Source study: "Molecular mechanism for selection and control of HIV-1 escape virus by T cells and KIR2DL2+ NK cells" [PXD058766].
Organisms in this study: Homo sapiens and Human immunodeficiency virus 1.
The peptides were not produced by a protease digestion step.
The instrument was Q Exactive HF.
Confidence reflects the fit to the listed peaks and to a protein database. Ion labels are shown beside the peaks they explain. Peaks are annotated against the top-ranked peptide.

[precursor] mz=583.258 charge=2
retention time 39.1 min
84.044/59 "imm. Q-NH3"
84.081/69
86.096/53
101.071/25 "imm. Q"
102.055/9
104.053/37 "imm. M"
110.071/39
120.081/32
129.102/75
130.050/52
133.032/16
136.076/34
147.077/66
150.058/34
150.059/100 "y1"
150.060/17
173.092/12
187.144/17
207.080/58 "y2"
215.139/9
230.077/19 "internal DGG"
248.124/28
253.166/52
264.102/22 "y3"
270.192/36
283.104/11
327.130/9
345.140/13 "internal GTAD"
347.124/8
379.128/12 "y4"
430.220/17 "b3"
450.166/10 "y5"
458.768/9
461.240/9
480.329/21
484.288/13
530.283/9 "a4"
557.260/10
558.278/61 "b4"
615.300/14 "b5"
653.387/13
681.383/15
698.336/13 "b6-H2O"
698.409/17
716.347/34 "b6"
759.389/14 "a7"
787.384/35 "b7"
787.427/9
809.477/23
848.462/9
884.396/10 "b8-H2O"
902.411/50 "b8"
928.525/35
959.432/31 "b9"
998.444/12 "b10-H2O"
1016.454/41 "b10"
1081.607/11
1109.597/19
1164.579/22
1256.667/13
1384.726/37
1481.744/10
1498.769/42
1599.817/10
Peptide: RSWQGTADGGM - secure
Mods: none
Explained intensity: 41%
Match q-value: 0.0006
Protein match: Scaffold attachment factor B1 (SAFB, Q15424)
Observed mass: 1164.501 Da
Residues whose order the peaks leave open: R1-W3